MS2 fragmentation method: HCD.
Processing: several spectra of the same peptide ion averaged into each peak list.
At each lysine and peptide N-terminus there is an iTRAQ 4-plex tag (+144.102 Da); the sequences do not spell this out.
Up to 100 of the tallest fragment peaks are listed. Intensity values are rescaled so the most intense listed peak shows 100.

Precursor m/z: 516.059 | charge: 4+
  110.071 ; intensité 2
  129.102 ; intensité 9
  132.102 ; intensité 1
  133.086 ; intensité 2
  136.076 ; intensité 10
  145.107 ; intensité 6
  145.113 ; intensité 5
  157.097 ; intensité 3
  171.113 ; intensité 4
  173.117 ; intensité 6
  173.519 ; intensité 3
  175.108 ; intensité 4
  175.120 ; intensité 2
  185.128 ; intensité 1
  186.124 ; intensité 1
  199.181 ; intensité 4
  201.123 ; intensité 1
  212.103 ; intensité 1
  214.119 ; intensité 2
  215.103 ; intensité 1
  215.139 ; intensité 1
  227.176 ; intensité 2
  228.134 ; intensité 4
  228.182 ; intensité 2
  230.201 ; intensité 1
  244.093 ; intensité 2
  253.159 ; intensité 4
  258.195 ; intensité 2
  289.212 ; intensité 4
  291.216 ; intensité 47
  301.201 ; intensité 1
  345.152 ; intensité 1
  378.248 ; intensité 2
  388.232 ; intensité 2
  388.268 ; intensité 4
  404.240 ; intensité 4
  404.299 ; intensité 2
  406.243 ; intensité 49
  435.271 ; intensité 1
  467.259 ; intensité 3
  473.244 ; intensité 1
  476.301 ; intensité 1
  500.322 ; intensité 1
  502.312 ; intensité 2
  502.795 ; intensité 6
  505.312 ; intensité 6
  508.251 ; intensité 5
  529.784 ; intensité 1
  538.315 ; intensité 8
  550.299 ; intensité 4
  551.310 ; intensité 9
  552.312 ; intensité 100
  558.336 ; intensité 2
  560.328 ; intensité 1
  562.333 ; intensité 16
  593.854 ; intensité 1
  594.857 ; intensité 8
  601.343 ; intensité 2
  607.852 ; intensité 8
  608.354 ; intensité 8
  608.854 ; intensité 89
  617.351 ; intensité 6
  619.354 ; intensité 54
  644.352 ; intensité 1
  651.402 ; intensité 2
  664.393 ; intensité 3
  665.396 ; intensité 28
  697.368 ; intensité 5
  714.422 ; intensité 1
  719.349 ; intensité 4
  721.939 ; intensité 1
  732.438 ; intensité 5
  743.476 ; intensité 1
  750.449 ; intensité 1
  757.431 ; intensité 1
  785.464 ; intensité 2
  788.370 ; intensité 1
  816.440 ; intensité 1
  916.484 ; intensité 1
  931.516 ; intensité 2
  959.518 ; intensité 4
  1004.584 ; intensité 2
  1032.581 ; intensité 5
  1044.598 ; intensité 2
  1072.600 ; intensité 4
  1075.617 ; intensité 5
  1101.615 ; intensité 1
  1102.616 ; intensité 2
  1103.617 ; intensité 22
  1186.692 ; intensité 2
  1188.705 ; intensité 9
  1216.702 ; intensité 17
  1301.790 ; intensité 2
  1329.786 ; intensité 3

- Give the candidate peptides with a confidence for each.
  {"IMSRPFGVALLIGGVDK": "very strong"}

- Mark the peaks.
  {"b9^2+": 552.312, "b10^2+": 608.854, "y5": 619.354, "y2": 406.243, "y1": 291.216, "b11^2+": 665.396, "b9": 1103.617, "b10": 1216.702, "y4": 562.333, "GV-28 internal": 129.102, "a10": 1188.705, "y3": 505.312, "whole tag": 145.107, "y6": 732.438, "b8": 1032.581, "a9": 1075.617, "y3^2+": 253.159, "GVA internal": 228.134, "VA internal": 171.113, "LL-28 internal": 199.181, "GV internal": 157.097, "b7^2+": 467.259, "b11": 1329.786, "y5-18": 601.343, "GGV internal": 214.119, "a11": 1301.790, "y15^3+": 558.336, "LL internal": 227.176, "a8": 1004.584, "b1": 258.195, "y2-18": 388.232, "VD internal": 215.103, "a1": 230.201, "y6-18": 714.422, "b12^2+": 721.939, "b13^2+": 750.449, "AL internal": 185.128, "b7-17": 916.484}

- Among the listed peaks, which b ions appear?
  b1, b7, b8, b9, b10, b11, b12 and b13.